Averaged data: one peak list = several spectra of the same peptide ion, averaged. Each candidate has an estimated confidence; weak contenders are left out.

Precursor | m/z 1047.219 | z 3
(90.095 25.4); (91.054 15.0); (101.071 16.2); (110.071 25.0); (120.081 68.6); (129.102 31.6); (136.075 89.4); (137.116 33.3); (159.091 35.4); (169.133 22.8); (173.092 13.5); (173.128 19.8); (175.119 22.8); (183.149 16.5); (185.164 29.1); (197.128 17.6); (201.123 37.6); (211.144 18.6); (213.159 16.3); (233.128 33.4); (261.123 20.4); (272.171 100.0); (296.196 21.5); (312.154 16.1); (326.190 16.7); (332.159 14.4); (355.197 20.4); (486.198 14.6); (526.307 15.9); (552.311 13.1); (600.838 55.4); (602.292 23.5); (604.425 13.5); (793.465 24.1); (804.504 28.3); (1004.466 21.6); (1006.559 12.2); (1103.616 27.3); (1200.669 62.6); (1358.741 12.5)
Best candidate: VIPYAGNVVTSDIAYAFGTPPSDAEAIK[Label:13C(6)15N(2)]VR[Label:13C(6)15N(4)] (prob. 60%)
Peaks accounted for: 120.081 [imm(F)], 136.075 [imm(Y)], 185.164 [a2], 213.159 [b2], 332.159 [int(PYA)], 526.307 [b5-H2O], 552.311 [y10^2+], 600.838 [y11^2+], 602.292 [int(PYAGNV)], 604.425 [y5], 804.504 [y7], 1006.559 [y9], 1103.616 [y10], 1200.669 [y11], 1358.741 [y13]

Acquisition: Source species: Escherichia coli. Fragmentation was carried out by HCD.